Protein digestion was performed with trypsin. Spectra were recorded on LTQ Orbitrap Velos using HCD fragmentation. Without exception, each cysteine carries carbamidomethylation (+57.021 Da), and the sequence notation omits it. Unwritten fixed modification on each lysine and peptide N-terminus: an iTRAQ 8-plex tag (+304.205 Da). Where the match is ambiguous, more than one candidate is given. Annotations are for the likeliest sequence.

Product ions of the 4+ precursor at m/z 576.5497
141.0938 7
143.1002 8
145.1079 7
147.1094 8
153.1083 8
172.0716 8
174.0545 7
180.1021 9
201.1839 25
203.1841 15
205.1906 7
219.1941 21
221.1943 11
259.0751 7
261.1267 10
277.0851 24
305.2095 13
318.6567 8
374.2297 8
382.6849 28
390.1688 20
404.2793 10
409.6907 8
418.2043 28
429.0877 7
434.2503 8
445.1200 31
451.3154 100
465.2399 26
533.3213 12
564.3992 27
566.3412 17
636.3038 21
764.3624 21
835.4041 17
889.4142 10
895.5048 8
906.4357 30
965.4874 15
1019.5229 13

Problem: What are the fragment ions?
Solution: 451.3154: y1 +K, 564.3992: y2 +L, 895.5048: y5 +DDT, 465.2399: b1 +C, 636.3038: b3 +GN, 764.3624: b4 +Q, 835.4041: b5 +A, 906.4357: b6 +A, 1019.5229: b7 +I, 889.4142: b6-NH3, 172.0716: internal GN, 259.0751: internal M[+15.9949]E-H2O, 261.1267: internal IM[+15.9949], 277.0851: internal M[+15.9949]E, 390.1688: internal IM[+15.9949]E, 305.2095: whole tag

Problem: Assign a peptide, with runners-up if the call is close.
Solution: CGNQAAIM[+15.9949]ELDDTLK (confidence 99%)